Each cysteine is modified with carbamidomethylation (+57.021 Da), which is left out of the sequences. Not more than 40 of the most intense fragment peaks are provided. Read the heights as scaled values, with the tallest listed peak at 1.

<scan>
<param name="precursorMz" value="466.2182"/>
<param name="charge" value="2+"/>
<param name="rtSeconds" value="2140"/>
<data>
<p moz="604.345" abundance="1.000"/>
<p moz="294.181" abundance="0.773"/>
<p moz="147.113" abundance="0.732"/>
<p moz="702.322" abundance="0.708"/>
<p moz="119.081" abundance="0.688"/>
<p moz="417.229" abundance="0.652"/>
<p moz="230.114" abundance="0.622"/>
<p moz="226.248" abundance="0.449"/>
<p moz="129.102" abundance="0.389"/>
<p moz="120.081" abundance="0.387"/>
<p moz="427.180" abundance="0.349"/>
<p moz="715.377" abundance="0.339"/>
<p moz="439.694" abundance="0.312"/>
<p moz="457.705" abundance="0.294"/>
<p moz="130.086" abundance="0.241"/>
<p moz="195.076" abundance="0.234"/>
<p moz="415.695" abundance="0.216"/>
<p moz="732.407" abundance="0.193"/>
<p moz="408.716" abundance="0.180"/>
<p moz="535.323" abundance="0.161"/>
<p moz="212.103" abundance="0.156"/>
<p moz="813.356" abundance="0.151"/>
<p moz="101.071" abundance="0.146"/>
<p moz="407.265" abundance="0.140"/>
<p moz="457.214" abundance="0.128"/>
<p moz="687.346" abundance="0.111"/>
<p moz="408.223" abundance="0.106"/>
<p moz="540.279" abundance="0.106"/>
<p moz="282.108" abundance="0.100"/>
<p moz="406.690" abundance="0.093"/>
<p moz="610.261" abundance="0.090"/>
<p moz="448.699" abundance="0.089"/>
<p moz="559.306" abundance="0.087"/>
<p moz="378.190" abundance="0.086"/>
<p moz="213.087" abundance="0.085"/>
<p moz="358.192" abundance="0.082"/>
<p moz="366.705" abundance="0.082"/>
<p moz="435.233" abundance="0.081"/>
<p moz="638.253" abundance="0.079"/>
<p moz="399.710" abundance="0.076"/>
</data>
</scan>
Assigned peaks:
101.071 → Imm-Q
120.081 → Imm-F
129.102 → y1-18
130.086 → y1-17
147.113 → y1
212.103 → b2-18
213.087 → b2-17
230.114 → b2
294.181 → y2
366.705 → y6-98^2
406.690 → y6-18^2
407.265 → y3
415.695 → y6^2
417.229 → parent-98^2
457.214 → parent-18^2
457.705 → parent-17^2
535.323 → y4
540.279 → b5-98
604.345 → y5-98
610.261 → a5
638.253 → b5
687.346 → b6-98
702.322 → y5
732.407 → y6-98
813.356 → y6-17
Peptide candidates: {"TQS[Phospho]QIFK": "99%"}
Precursor error: +0.7 ppm
Explained intensity: 70%
Backbone bonds with an ion: 6 of 6
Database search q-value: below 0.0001

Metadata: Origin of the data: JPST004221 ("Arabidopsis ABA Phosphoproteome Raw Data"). Taxon: Arabidopsis thaliana. Phosphopeptides enriched by HAMMOC (hydroxy acid-modified metal oxide chromatography); label-free quantification by data-dependent acquisition on a Q Exactive. Recorded for this sample: strain: Col-0; genotype: wild type; material: root; treatment: abscisic acid (ABA); dose: 50 µM; time: 0 min; extract: phosphopeptide enrichment (HAMMOC). enzyme=trypsin. Acquired on Q Exactive with HCD.